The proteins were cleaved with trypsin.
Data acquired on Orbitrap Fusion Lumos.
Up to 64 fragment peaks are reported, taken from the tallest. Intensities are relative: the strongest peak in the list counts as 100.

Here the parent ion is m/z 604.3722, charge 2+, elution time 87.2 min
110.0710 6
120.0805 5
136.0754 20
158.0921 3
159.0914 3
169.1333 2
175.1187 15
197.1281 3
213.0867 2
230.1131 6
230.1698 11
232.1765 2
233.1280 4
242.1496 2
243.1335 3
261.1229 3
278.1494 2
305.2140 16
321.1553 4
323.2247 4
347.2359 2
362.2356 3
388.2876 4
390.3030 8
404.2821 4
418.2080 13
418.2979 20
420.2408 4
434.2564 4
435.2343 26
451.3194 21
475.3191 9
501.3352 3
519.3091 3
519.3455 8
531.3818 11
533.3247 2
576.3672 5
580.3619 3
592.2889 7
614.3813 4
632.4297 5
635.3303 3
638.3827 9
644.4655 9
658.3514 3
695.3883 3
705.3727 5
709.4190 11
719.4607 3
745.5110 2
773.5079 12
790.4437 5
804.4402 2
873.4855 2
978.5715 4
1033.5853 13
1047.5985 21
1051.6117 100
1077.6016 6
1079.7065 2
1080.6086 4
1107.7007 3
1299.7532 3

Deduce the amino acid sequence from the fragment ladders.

In neutral form, the 2+ precursor at m/z 604.3722 has a mass of 1206.730 Da.

Starting from water plus a proton (19.018), the y series reads from the C-terminus:
y1 175.1187: +156.1009 = R
y3 435.2343: +260.1156 = a gap, perhaps L/I + M(+15.99), or P + Y
y ion 790.4437: +355.2094 = a gap, left open
End of the y ladder to MH+: 417.29 = L/I with the terminal +304.21

b series, read from the N-terminus, starting from a proton (1.007):
b1 418.2979: +417.2906 = L/I with the terminal +304.21
b2 531.3818: +113.0839 = L/I
b3 644.4655: +113.0837 = L/I
b4 773.5079: +129.0424 = E
Final b -> MH+ less water: 416.22 = a gap, left open

Partial sequence: [TMTpro]-LLLE[260.1156]R. L is written for L/I.

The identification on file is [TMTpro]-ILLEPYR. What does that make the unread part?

260.1156: PY, 260.116 by calculation
Whole peptide: calculated 1206.730 Da, measured 1206.730.

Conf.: 0.90
Annotation: immonium Y = 136.0754, y1-NH3+ = 158.0921, y1+ = 175.1187, whole tag = 305.2140, y2-NH3+ = 321.1553, a1+ = 390.3030, y3-NH3+ = 418.2080, b1+ = 418.2979, y3+ = 435.2343, b2+ = 531.3818, b3+ = 644.4655, a4+ = 745.5110, b4+ = 773.5079, y6+ = 790.4437